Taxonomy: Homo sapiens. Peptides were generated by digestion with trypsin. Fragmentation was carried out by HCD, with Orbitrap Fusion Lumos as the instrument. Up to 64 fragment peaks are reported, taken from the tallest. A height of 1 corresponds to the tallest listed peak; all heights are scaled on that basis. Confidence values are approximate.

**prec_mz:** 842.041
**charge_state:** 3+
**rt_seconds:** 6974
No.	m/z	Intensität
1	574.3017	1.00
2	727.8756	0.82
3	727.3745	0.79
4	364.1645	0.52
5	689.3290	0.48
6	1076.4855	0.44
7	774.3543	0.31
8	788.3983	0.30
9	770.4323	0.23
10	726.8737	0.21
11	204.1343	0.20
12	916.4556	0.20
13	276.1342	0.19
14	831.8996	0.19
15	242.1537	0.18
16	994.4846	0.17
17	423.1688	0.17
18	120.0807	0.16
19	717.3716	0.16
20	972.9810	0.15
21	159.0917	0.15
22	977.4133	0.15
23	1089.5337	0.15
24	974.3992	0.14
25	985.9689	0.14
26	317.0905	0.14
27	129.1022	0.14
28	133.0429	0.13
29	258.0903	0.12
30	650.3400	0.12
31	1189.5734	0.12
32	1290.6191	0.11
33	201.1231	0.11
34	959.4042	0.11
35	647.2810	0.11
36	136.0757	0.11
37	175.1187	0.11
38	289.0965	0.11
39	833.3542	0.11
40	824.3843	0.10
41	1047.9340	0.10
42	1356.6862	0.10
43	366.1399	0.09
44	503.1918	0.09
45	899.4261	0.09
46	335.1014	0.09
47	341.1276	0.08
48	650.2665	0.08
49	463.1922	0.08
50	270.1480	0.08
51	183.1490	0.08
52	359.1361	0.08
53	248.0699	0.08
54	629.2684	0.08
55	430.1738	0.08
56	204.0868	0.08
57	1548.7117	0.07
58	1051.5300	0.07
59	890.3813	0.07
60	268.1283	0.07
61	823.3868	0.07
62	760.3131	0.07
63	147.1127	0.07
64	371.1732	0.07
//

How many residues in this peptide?
A total of 23 residues.

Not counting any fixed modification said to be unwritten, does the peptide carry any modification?
Yes. Present: carbamidomethylation on C1, carbamidomethylation on C12, carbamidomethylation on C15 and carbamidomethylation on C21.

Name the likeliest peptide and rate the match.
C[Carbamidomethyl]SSLGAAWGSPC[Carbamidomethyl]TLC[Carbamidomethyl]QVDPIC[Carbamidomethyl]GK, probability 99%

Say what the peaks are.
147.1127 -> y1+, 204.1343 -> y2+, 364.1645 -> y3+, 574.3017 -> y5+, 689.3290 -> y6+, 788.3983 -> y7+, 916.4556 -> y8+, 1076.4855 -> y9+, 1189.5734 -> y10+, 1290.6191 -> y11+, 774.3543 -> y13++, 248.0699 -> b2+, 335.1014 -> b3+, 647.2810 -> b7+, 833.3542 -> b8+, 890.3813 -> b9+, 977.4133 -> b10+, 129.1022 -> y1-H2O+, 899.4261 -> y8-NH3+, 317.0905 -> b3-H2O+, 430.1738 -> b4-H2O+, 629.2684 -> b7-H2O+, 959.4042 -> b10-H2O+, 133.0429 -> a1+, 201.1231 -> int SL, 258.0903 -> int PC[Carbamidomethyl], 289.0965 -> int C[Carbamidomethyl]Q, 341.1276 -> int PC[Carbamidomethyl]T-H2O, 359.1361 -> int PC[Carbamidomethyl]T, 371.1732 -> int PIC[Carbamidomethyl], 503.1918 -> int C[Carbamidomethyl]QVD, 760.3131 -> int PC[Carbamidomethyl]TLC[Carbamidomethyl]Q, 159.0917 -> imm. W

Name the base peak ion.
The peak at m/z 574.3017 is y5+: the last 5 residues (PICGK), charge 1+.

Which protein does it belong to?
Fibrillin-1 (FBN1, P35555), residues 876 to 898.

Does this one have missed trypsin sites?
No missed cleavages.